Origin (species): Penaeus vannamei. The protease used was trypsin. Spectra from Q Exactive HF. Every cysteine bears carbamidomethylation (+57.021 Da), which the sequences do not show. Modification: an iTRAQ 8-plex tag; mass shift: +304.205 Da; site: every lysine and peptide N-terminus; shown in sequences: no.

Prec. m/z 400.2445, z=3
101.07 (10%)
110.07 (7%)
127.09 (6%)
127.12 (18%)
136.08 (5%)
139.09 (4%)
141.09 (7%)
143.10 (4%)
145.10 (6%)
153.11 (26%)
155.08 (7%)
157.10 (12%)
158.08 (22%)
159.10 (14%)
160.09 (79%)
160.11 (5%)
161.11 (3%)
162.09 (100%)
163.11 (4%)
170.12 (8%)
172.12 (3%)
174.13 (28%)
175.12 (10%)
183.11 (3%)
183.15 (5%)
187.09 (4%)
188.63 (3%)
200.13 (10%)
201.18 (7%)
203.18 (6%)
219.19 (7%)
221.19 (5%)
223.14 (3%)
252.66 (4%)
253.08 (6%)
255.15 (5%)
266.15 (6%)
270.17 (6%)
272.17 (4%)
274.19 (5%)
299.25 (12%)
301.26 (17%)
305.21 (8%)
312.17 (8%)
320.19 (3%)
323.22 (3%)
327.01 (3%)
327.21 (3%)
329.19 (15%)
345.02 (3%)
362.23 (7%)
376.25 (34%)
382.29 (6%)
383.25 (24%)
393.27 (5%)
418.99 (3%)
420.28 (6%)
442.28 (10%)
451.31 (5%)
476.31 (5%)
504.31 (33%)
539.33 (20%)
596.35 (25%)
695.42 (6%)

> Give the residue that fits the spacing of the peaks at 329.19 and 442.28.
Observed difference: 113.09. Matching residue: leucine or isoleucine (L/I). Residue mass: 113.08.

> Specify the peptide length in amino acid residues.
Peptide length = 9 residues.

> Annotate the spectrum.
175.12  y1 +R
272.17  y2 +P
329.19  y3 +G
442.28  y4 +I
539.33  y5 +P
270.17  y5++
596.35  y6 +G
695.42  y7 +V
376.25  b1 +A
504.31  b2 +Q
255.15  y2-NH3
312.17  y3-NH3
476.31  a2
101.07  Q immonium

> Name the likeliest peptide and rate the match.
AQVGPIGPR [99%]

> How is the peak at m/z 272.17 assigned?
The ion y2 gives the peak at m/z 272.17; it corresponds to the last 2 residues (PR), charge 1+.

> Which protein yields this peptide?
Fibril-forming collagen alpha chain-like (C7M84_006818, A0A423TE44), residues 403 to 411.